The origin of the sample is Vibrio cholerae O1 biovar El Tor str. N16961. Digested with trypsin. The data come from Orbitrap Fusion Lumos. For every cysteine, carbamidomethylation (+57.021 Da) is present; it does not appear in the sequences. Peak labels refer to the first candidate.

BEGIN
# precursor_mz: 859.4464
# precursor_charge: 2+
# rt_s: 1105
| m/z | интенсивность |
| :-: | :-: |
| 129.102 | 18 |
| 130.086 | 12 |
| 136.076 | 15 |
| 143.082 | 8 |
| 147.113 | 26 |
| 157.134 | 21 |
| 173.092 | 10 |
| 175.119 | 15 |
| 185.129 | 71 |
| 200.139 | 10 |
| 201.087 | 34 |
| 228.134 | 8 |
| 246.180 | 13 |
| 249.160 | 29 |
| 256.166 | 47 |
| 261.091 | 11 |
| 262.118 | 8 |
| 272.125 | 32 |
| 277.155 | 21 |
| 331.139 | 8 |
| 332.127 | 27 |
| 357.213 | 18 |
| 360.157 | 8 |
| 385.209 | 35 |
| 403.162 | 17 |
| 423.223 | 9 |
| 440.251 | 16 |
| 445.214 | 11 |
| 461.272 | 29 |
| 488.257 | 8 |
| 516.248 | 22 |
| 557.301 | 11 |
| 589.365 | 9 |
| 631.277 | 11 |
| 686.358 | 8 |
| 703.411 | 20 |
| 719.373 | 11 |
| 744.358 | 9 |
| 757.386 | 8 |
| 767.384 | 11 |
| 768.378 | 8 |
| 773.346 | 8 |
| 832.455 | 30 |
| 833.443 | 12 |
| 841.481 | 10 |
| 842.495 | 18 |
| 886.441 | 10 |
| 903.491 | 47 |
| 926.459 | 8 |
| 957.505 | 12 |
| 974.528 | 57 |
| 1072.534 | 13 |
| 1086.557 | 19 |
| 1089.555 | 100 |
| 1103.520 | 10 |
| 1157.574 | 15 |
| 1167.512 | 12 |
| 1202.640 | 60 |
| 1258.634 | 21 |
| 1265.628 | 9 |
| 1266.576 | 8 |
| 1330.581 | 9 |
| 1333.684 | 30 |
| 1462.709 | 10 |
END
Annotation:
- 147.113: y1 +K
- 246.180: y2 +V
- 461.272: y5 +GSA
- 589.365: y6 +K
- 703.411: y7 +N
- 832.455: y8 +E
- 903.491: y9 +A
- 974.528: y10 +A
- 1089.555: y11 +D
- 1202.640: y12 +L
- 1333.684: y13 +M
- 767.384: y15++ +AE
- 185.129: b2 +LA
- 256.166: b3 +A
- 385.209: b4 +E
- 516.248: b5 +M
- 744.358: b7 +LD
- 886.441: b9 +AA
- 129.102: y1-H2O
- 130.086: y1-NH3
- 957.505: y10-NH3
- 1072.534: y11-NH3
- 157.134: a2
- 357.213: a4
- 488.257: a5
- 143.082: internal AA
- 173.092: internal AE-CO
- 201.087: internal AE
- 261.091: internal EM
- 272.125: internal AAE
- 332.127: internal AEM
- 360.157: internal MLD
- 403.162: internal AAEM
- 445.214: internal AEML
Candidates:
1. LAAEMLDAAENKGSAVK (99%)
Modified residues: none; Error: +3.8 ppm; Intensity explained: 71%; Bonds covered: 13 of 16; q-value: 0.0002; From protein: Small ribosomal subunit protein uS7 (rpsG, Q9KUZ8); Taxon: Vibrio cholerae; Residues the ladder does not order: L1-A2, G13-A15